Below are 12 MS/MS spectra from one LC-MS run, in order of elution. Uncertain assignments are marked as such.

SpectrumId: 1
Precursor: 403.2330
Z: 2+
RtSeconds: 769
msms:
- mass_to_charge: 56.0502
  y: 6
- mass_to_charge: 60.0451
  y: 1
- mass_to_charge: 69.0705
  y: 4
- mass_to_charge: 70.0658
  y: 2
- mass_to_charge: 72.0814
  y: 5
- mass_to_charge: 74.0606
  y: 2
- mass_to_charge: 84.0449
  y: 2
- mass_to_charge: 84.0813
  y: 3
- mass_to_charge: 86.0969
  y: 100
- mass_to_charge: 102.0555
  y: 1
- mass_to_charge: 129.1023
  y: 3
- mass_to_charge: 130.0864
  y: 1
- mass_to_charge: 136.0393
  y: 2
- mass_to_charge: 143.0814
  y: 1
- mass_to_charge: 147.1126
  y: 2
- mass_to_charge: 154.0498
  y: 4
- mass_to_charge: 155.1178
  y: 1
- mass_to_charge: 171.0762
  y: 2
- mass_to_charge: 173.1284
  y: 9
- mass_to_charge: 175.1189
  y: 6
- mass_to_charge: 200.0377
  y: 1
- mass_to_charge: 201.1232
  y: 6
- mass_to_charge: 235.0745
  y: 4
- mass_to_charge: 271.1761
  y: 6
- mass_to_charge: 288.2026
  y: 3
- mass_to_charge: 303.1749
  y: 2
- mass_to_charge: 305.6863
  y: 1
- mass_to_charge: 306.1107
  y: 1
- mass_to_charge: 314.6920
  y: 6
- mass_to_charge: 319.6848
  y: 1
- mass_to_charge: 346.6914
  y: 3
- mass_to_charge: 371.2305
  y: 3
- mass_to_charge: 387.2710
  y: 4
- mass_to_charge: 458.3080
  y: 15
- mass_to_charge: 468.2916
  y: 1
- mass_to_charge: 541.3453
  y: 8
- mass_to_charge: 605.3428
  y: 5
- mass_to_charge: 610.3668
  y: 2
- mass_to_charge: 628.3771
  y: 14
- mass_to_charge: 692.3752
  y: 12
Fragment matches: 175.1189 y1; 288.2026 y2; 387.2710 y3; 458.3080 y4; 605.3428 y5; 303.1749 y5²⁺; 692.3752 y6; 346.6914 y6²⁺; 201.1232 b2; 271.1761 y2-NH3; 541.3453 y5-CH4SO; 628.3771 y6-CH4SO; 314.6920 y6-CH4SO²⁺; 173.1284 a2; 235.0745 internal SM[+15.9949]; 306.1107 internal SM[+15.9949]A; 60.0451 immonium S; 72.0814 immonium V; 86.0969 immonium L/I
Candidate: ISM[+15.9949]AVIR
Match confidence: 95%

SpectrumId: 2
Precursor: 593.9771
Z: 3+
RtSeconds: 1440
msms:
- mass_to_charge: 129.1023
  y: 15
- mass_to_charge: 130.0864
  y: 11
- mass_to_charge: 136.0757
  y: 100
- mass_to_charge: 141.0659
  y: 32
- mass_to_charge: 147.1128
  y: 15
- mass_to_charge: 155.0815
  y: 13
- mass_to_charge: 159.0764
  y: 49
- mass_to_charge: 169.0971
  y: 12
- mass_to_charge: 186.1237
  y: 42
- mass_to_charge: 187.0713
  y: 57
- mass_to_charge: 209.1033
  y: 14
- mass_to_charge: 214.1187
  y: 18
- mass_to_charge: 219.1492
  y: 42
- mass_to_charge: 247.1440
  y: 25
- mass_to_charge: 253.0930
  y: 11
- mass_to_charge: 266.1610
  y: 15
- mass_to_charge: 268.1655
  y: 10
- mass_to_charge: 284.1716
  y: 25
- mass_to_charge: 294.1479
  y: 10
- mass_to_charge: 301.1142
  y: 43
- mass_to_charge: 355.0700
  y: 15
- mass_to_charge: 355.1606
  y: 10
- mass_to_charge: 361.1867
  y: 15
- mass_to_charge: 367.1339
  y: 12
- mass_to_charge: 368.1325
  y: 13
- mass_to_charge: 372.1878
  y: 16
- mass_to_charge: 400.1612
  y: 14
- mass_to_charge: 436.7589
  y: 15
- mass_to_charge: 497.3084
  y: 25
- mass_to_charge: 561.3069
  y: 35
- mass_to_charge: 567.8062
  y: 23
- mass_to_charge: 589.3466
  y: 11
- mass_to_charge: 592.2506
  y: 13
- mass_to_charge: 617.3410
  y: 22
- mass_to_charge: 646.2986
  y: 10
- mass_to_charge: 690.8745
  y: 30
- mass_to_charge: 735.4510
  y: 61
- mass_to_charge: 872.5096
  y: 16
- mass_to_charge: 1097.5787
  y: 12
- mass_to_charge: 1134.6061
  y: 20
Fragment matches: nothing assigned
Candidate: unknown

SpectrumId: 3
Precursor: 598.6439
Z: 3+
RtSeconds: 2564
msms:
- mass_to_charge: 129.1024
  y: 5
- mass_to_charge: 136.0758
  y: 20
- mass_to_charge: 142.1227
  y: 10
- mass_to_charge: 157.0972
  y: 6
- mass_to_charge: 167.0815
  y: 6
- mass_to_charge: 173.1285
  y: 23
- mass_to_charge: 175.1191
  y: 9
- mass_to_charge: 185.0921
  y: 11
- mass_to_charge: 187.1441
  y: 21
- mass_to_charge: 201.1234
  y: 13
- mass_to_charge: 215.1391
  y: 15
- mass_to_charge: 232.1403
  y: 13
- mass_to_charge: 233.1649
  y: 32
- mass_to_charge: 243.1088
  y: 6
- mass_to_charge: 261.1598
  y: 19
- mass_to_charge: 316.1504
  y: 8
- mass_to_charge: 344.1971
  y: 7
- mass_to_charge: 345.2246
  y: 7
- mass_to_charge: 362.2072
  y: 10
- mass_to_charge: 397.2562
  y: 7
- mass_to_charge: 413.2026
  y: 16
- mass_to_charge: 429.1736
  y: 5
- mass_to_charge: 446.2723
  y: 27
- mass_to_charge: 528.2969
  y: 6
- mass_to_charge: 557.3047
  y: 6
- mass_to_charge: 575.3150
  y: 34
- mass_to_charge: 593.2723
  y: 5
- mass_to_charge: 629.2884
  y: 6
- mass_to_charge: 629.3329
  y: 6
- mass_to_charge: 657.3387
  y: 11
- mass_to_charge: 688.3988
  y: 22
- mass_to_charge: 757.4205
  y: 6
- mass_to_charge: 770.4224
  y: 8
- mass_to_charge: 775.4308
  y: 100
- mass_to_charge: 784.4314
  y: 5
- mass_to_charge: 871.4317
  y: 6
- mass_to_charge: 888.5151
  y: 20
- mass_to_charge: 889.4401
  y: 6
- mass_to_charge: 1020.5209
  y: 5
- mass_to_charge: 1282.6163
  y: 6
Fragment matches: 397.2562 y3; 528.2969 y4; 657.3387 y5; 770.4224 y6; 1020.5209 y8; 1282.6163 y10; 215.1391 b2; 129.1024 y1-H2O; 187.1441 a2; 136.0758 immonium Y
Candidate: ITPSIDFSYLEMHLK
Match confidence: 55%
Close rivals: ITPLSDFSYLEMHLK, 40%

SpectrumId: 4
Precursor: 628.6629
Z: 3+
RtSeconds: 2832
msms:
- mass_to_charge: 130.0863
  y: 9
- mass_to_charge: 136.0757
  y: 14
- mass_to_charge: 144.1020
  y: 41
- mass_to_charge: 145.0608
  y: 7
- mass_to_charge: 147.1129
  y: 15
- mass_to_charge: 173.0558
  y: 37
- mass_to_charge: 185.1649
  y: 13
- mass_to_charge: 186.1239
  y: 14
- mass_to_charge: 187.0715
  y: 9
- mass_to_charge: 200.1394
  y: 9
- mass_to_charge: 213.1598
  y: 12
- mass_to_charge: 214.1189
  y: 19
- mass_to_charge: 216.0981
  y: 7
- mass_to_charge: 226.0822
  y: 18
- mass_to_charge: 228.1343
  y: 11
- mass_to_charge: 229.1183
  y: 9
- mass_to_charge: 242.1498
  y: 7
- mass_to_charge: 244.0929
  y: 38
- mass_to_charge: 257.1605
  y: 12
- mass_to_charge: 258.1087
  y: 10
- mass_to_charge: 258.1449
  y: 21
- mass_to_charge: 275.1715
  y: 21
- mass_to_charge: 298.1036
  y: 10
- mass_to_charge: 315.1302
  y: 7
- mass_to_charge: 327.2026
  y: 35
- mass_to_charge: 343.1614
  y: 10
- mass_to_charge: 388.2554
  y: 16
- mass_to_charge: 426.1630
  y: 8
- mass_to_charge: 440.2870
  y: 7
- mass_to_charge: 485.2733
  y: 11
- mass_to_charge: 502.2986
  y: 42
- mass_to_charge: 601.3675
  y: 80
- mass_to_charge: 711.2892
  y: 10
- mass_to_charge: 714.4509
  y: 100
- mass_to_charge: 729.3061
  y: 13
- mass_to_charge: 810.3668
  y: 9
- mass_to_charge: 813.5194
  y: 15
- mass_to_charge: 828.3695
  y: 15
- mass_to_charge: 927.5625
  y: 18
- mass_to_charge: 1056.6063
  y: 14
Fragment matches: nothing assigned
Candidate: not identified

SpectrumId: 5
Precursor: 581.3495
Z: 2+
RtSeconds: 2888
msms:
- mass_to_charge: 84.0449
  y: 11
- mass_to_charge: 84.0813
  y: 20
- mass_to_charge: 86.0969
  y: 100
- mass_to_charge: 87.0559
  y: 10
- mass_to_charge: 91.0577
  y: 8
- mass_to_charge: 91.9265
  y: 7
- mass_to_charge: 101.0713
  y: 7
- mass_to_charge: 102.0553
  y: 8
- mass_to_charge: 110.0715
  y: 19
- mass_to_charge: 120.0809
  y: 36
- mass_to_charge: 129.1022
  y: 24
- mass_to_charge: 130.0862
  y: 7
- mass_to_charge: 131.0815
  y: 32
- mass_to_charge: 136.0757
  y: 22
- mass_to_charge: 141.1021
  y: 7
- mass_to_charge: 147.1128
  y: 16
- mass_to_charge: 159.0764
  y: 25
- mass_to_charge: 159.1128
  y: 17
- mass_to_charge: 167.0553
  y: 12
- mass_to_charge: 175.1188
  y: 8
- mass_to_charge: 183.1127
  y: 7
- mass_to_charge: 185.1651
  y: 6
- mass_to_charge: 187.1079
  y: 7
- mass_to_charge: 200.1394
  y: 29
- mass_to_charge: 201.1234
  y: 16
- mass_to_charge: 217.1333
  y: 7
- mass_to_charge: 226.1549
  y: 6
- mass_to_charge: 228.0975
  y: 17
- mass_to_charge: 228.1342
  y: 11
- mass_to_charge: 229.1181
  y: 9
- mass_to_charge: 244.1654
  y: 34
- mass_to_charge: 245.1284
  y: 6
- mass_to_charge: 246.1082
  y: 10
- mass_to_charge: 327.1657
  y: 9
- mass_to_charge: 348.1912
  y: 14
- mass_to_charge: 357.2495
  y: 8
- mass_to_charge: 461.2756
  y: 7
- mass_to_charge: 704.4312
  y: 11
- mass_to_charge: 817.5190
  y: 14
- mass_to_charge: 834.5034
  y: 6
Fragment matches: 147.1128 y1; 244.1654 y2; 357.2495 y3; 704.4312 y6; 817.5190 y7; 159.0764 b2; 246.1082 b3; 129.1022 y1-H2O; 130.0862 y1-NH3; 226.1549 y2-H2O; 228.0975 b3-H2O; 327.1657 b4-H2O; 131.0815 a2; 159.1128 internal SV-CO; 183.1127 internal LS-H2O; 187.1079 internal SV; 201.1234 internal LS; 348.1912 internal LSF; 461.2756 internal LSFL; 84.0813 immonium K-NH3; 86.0969 immonium L/I; 120.0809 immonium F
Candidate: SASVLSFLLPK
Match confidence: 99%

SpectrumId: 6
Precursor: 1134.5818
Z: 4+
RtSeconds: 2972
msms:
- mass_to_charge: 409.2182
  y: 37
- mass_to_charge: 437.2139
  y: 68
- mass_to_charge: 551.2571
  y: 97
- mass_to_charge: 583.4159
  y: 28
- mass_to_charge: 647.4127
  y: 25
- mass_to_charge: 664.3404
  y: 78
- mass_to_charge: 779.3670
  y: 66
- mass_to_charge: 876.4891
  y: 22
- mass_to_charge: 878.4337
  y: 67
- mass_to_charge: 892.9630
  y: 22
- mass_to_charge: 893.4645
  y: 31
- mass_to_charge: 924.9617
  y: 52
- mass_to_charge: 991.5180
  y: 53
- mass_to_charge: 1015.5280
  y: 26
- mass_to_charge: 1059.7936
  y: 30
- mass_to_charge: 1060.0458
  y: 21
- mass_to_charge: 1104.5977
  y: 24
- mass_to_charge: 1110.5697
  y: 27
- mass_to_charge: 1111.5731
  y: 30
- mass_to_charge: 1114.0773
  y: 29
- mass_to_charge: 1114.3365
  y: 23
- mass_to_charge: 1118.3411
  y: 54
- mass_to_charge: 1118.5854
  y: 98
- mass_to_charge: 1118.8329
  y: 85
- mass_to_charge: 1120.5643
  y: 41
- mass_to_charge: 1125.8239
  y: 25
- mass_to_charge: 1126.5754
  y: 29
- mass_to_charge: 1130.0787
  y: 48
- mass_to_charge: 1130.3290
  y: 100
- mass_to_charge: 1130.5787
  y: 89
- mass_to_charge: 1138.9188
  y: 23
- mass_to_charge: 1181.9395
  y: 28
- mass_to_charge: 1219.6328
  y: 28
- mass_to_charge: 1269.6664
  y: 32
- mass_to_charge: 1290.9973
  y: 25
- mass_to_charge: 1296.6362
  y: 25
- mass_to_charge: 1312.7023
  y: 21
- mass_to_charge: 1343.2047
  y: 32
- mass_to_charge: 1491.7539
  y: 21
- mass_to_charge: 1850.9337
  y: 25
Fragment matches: nothing assigned
Candidate: unidentified

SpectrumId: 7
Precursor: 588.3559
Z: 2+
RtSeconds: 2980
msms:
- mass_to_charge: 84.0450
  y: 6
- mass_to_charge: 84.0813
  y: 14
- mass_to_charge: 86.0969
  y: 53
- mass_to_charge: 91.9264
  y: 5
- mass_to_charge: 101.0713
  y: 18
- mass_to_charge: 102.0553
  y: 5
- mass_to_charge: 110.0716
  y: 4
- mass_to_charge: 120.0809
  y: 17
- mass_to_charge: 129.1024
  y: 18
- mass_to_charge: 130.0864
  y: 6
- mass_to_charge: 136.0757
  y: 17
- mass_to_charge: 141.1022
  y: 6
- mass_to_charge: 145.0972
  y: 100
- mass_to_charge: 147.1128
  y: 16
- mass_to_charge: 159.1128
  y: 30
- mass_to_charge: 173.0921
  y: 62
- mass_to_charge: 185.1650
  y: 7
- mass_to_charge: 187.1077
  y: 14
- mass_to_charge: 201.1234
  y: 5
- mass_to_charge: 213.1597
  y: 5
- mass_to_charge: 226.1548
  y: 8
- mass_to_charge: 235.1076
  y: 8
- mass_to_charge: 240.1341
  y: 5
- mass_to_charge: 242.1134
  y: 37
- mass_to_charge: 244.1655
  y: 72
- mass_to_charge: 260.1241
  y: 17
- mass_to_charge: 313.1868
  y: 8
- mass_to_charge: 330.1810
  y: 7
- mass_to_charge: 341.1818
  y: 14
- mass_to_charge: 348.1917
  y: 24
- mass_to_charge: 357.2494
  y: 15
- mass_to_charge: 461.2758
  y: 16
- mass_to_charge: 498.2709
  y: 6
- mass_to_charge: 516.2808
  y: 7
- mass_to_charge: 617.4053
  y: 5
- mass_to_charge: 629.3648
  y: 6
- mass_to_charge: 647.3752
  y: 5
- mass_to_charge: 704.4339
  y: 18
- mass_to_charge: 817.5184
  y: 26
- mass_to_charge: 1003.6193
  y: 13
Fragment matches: nothing assigned
Candidate: none found

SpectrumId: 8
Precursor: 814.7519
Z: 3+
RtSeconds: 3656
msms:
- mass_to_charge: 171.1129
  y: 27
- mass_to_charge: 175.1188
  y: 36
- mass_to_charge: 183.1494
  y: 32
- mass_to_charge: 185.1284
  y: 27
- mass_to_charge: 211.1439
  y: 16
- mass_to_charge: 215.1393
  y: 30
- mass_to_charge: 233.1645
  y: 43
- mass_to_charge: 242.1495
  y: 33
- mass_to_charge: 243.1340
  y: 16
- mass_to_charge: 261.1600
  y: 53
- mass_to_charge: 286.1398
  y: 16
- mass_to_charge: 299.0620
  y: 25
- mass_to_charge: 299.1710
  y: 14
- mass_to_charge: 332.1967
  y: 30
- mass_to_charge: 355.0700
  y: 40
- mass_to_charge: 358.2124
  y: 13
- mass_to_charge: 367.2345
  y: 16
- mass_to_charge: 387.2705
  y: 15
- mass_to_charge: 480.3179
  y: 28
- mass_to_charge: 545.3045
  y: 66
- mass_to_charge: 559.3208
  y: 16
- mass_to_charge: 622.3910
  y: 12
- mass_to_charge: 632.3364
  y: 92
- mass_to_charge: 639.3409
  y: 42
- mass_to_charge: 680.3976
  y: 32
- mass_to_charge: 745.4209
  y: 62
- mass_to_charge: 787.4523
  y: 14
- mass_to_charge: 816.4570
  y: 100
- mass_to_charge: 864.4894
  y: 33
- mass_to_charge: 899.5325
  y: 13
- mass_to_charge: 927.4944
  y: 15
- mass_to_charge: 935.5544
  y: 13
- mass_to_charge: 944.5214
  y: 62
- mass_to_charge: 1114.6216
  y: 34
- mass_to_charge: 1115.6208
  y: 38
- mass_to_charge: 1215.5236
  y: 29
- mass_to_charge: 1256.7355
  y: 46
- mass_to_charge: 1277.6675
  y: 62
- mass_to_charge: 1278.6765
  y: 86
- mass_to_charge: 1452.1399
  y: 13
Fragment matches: 175.1188 y1; 545.3045 y5; 632.3364 y6; 745.4209 y7; 816.4570 y8; 944.5214 y9; 1114.6216 y11; 261.1600 b2; 332.1967 b3; 1215.5236 b12; 927.4944 y9-NH3; 233.1645 a2; 171.1129 internal IG; 185.1284 internal IA; 215.1393 internal LE-CO; 242.1495 internal LQ; 243.1340 internal LE; 286.1398 internal DIG; 299.1710 internal GLQ; 1115.6208 y11 iso1
Candidate: FIAFAGDGGTYDIGLQALSGALER
Match confidence: 90%

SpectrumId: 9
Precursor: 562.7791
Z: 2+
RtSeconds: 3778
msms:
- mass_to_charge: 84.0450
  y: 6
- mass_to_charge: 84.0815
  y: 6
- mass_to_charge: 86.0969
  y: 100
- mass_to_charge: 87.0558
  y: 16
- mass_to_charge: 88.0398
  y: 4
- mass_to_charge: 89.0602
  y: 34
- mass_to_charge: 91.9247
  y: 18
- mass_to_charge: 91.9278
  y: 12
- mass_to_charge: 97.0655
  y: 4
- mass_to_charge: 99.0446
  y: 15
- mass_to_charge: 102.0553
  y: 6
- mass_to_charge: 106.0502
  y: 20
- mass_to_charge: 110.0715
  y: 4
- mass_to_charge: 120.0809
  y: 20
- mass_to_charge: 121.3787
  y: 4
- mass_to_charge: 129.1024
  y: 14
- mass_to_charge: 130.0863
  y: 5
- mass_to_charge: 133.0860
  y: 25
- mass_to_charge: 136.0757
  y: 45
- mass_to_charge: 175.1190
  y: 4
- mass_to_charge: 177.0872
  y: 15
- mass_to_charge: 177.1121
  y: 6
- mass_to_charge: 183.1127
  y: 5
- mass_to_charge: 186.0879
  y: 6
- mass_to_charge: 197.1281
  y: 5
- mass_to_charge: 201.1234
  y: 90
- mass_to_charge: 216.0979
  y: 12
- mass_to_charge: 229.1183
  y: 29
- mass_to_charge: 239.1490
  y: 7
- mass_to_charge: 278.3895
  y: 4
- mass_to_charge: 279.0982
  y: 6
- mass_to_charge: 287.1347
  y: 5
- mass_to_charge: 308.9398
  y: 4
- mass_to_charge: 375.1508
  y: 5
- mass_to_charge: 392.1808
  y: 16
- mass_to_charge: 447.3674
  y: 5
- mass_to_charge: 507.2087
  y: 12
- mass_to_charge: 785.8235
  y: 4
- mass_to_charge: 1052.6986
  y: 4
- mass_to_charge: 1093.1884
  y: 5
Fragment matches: 106.0502 y1; 177.0872 y2; 229.1183 b2; 392.1808 b3; 507.2087 b4; 375.1508 y4-NH3; 88.0398 a1; 201.1234 a2; 186.0879 internal NA; 216.0979 internal TN; 279.0982 internal YD; 287.1347 internal TNA; 86.0969 immonium L/I; 87.0558 immonium N; 136.0757 immonium Y
Candidate: DLYDILTNAS
Match confidence: 65%
Close rivals: other, 35%

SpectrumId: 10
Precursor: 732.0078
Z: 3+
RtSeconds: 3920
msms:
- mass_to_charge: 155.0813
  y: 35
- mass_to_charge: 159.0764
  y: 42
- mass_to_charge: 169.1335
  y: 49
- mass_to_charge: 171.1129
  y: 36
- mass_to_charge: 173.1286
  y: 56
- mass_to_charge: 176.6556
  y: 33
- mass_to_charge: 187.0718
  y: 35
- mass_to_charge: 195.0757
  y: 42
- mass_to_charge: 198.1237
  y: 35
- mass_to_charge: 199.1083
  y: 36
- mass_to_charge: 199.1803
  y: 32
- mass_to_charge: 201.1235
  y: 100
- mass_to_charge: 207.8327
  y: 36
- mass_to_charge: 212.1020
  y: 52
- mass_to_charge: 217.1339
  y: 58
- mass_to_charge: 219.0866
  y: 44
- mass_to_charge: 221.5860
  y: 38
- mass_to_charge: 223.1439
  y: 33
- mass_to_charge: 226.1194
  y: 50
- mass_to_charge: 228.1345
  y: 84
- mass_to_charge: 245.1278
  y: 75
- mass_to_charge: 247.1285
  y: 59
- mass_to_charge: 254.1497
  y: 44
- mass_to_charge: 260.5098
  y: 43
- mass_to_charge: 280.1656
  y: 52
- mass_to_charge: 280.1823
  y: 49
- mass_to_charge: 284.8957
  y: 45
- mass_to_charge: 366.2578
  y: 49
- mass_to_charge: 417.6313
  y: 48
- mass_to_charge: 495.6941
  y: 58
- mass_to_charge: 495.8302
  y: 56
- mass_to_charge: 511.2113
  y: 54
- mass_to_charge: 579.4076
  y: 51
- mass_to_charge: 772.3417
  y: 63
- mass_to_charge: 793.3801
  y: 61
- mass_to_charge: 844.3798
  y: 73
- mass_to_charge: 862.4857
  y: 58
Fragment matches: nothing assigned
Candidate: no peptide assigned

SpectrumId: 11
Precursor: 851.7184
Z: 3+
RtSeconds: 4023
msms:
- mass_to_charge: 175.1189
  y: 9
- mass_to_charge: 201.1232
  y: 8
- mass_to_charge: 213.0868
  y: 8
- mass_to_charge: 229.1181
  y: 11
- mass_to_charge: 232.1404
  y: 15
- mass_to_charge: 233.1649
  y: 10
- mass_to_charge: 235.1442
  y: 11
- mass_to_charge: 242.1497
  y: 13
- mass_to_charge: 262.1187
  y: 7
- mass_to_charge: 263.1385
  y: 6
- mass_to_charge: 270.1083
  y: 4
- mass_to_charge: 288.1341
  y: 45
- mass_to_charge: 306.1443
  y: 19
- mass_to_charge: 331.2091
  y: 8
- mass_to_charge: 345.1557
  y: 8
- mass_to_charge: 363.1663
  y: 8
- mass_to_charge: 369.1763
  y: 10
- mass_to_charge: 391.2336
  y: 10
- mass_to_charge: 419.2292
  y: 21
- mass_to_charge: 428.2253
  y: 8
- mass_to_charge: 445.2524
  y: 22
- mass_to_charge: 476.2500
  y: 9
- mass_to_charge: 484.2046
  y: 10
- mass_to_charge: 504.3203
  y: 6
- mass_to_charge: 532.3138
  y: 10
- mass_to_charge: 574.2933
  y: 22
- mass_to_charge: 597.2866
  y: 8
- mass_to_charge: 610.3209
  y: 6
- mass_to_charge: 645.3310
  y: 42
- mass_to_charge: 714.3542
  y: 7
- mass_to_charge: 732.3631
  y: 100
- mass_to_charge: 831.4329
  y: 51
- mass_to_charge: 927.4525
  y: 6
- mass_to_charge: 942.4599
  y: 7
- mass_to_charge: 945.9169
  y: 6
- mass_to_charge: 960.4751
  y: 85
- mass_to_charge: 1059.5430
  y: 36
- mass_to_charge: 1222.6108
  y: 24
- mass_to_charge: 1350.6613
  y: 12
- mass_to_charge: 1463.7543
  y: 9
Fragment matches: nothing assigned
Candidate: not identified

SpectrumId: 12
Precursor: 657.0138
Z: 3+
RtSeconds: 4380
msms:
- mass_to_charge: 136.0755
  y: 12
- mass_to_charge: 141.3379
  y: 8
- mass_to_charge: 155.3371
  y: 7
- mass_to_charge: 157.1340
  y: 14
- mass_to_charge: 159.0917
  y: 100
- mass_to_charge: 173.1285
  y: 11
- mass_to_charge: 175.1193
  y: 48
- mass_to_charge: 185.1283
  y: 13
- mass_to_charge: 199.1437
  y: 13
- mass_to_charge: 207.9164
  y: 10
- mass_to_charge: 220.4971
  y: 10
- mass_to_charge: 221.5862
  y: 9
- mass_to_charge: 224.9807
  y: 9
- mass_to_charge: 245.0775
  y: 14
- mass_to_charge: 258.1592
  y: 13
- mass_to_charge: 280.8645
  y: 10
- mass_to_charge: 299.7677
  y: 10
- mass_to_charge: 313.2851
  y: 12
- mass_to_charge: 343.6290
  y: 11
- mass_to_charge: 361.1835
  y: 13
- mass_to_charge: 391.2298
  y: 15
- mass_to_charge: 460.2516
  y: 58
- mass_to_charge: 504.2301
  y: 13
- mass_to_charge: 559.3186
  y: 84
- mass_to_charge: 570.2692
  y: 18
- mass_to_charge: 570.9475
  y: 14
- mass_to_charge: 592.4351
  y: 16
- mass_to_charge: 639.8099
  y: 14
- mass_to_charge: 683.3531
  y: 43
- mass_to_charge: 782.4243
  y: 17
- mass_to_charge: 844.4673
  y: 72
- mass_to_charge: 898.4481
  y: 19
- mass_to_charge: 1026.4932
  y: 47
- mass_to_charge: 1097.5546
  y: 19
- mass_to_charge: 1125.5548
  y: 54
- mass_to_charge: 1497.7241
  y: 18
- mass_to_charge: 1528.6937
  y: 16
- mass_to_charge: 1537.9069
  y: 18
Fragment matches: 175.1193 y1; 361.1835 y3; 460.2516 y4; 559.3186 y5; 844.4673 y7; 570.2692 b5; 683.3531 b6; 782.4243 b7; 1026.4932 b9; 1125.5548 b10; 199.1437 internal VV; 245.0775 internal DE; 159.0917 immonium W
Candidate: HGFLDIVDEVWVVVADR
Match confidence: 99%

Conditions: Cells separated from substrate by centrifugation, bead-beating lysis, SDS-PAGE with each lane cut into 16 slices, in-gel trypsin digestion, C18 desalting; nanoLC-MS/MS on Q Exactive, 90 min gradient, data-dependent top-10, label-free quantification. Sample details: organism: SEM1b microbial consortium (Ruminiclostridium thermocellum, Coprothermobacter proteolyticus, Methanothermobacter thermautotrophicus and others); material: cells from culture; medium: spruce cellulose medium; time: 13 h. Peptides were generated by digestion with trypsin. Run on Q Exactive, fragmented with HCD.